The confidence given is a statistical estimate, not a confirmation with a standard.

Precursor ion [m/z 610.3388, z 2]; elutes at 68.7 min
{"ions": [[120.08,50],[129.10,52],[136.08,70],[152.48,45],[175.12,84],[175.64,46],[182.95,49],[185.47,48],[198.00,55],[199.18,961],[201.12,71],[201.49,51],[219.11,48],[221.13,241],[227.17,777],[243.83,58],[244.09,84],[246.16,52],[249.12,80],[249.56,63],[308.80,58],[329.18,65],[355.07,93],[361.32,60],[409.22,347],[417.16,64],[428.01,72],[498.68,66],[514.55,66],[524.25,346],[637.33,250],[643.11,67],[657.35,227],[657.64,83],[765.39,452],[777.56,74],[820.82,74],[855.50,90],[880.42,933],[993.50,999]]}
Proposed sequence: LLLDQIDYAR, probability 0.99
Modifications: none
Chemical formula: C55H90N14O17
Precursor mass error: +1.8 ppm
Explained intensity: 72%
Bonds covered: 8 of 9
Source protein: Fructose-1,6-bisphosphatase class 3 (fbp, A0A2K8U1U9)
Taxon: Candidatus Thiodictyon
Labelled peaks:
y1 175.12
y2 246.16
y3 409.22
y4 524.25
y5 637.33
y6 765.39
y7 880.42
y8 993.50
b2 227.17
a2 199.18
internal-DQ 244.09
imm Y 136.08

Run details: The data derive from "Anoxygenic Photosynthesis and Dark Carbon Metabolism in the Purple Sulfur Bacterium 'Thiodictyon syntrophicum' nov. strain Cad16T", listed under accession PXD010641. Sample from Candidatus Thiodictyon syntrophicum str. Cad16. Recorded for this sample: strain: Cad16T; genome: GCA_002813775.1; material: cells from in situ dialysis bag culture; medium: autotrophic Pfennig's medium II; setting: Lake Cadagno chemocline, in situ. The digesting enzyme was trypsin. Instrument: Q Exactive, HCD.